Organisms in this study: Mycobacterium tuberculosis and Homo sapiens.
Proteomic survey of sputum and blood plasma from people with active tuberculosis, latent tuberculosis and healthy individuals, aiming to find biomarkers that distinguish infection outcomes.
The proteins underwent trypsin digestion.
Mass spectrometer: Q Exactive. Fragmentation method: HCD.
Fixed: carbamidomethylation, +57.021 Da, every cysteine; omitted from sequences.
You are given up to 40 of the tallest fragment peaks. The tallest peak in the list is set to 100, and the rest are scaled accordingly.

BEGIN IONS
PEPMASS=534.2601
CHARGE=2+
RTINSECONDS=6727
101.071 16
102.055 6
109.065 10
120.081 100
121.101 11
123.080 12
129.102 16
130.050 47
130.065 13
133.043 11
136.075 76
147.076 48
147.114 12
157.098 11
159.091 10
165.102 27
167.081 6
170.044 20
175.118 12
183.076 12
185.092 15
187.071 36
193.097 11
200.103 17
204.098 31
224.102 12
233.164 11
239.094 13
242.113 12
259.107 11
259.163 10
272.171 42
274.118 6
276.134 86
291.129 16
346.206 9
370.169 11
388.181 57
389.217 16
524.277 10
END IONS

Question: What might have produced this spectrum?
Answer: {"FQLFGSPSGQ": "99%"}

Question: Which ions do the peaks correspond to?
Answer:
101.071 Q immonium
120.081 F immonium
130.050 y1-NH3
147.076 y1
157.098 SP-CO internal
167.081 SP-H2O internal
185.092 SP internal
187.071 y2-NH3
204.098 y2
224.102 GSP-H2O internal
242.113 GSP internal
259.107 b2-NH3
276.134 b2
291.129 y3
370.169 y4-H2O
388.181 y4
389.217 b3